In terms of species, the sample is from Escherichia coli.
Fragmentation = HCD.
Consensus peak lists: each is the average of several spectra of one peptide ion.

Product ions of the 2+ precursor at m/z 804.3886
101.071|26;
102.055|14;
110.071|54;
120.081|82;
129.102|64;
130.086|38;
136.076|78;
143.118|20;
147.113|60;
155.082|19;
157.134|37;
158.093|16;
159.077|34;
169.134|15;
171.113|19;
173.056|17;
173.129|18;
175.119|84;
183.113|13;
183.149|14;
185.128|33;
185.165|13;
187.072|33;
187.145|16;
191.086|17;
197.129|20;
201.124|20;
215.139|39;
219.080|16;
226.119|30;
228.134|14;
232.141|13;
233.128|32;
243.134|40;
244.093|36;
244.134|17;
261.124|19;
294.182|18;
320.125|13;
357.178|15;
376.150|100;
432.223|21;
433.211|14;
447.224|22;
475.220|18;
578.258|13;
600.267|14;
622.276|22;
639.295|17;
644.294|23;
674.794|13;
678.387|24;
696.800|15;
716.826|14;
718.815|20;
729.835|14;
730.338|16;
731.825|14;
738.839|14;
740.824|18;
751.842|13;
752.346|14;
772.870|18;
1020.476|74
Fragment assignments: y1+ +R 175.119; y2+ +G 232.141; y4+ +EA 432.223; y9+ 1020.476; b2+ +PY 261.124; b3+ +D 376.150; b4+ +V 475.220; y1-NH3+ 158.093; a2+ 233.128; a4+ 447.224; imm. Q 101.071; imm. E 102.055; imm. F 120.081; imm. Y 136.076
Candidates, best first:
1. PYDVLPQFTDEAGR - 0.99
Modified residues: none
Molecular formula: C72H106N18O24
Calculated monoisotopic mass: 1606.7627 Da
Order taken from the database: P1-Y2, P6-D10, E11-A12